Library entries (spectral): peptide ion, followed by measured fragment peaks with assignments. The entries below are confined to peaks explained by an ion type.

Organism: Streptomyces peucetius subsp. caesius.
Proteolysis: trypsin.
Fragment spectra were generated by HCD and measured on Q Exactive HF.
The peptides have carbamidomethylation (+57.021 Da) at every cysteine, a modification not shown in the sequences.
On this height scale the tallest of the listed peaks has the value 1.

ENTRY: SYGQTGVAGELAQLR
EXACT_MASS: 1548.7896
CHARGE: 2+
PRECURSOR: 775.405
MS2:
	mz 136.076 abund 0.221 [immonium Y]
	mz 158.093 abund 0.063 [y1-NH3]
	mz 175.119 abund 0.303 [y1]
	mz 186.088 abund 0.133 [internal-GQ]
	mz 212.102 abund 0.038 [internal-QT-H2O]
	mz 223.108 abund 0.761 [a2]
	mz 230.113 abund 0.056 [internal-QT]
	mz 240.134 abund 0.063 [internal-TGV-H2O]
	mz 251.103 abund 0.339 [b2]
	mz 258.145 abund 0.050 [internal-TGV]
	mz 269.125 abund 0.058 [internal-GQT-H2O]
	mz 287.135 abund 0.090 [internal-GQT]
	mz 288.203 abund 0.102 [y2]
	mz 308.124 abund 0.062 [b3]
	mz 349.151 abund 0.065 [internal-YGQ]
	mz 416.262 abund 0.082 [y3]
	mz 436.183 abund 0.040 [b4]
	mz 487.301 abund 0.141 [y4]
	mz 600.385 abund 0.176 [y5]
	mz 729.432 abund 0.068 [y6]
	mz 786.447 abund 0.552 [y7]
	mz 857.484 abund 1.000 [y8]
	mz 956.554 abund 0.187 [y9]
	mz 1013.574 abund 0.643 [y10]
	mz 1114.622 abund 0.514 [y11]
	mz 1299.702 abund 0.114 [y13]
Confidence: 0.99

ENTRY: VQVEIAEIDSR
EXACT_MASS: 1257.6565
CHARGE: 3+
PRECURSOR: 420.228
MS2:
	mz 102.055 abund 0.269 [immonium E]
	mz 158.092 abund 0.114 [y1-NH3]
	mz 175.119 abund 0.334 [y1]
	mz 211.108 abund 0.106 [b2-NH3]
	mz 228.135 abund 0.397 [b2]
	mz 262.151 abund 1.000 [y2]
	mz 327.203 abund 0.115 [b3]
	mz 377.178 abund 0.360 [y3]
	mz 456.246 abund 0.140 [b4]
	mz 490.264 abund 0.218 [y4]
	mz 601.293 abund 0.105 [y5-H2O]
	mz 619.301 abund 0.161 [y5]
Confidence: 0.99